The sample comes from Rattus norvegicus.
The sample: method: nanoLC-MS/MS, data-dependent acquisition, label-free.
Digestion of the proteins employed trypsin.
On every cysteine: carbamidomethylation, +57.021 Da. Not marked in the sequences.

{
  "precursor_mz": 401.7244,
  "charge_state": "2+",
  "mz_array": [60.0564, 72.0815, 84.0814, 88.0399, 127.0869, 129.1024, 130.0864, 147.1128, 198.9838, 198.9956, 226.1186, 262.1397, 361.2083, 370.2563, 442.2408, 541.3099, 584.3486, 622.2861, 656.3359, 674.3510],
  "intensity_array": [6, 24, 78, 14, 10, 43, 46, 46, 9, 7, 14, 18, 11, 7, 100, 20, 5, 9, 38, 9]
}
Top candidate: KNQIGDK, 0.95
Mods: none
Monoisotopic mass: 801.4345 Da
Error: -0.3 ppm
Cleavages seen: 3 of 6
Taxon: Rattus norvegicus
Precursor neutral mass: 801.434 Da
Order taken from the database: N2-G5
Fragment assignments:
* 84.0814 = imm K-NH3
* 130.0864 = y1-NH3
* 147.1128 = y1
* 129.1024 = y1-H2O
* 656.3359 = b6
* 541.3099 = b5
* 262.1397 = y2
* 226.1186 = b2-NH3
* 88.0399 = imm D
* 674.3510 = y6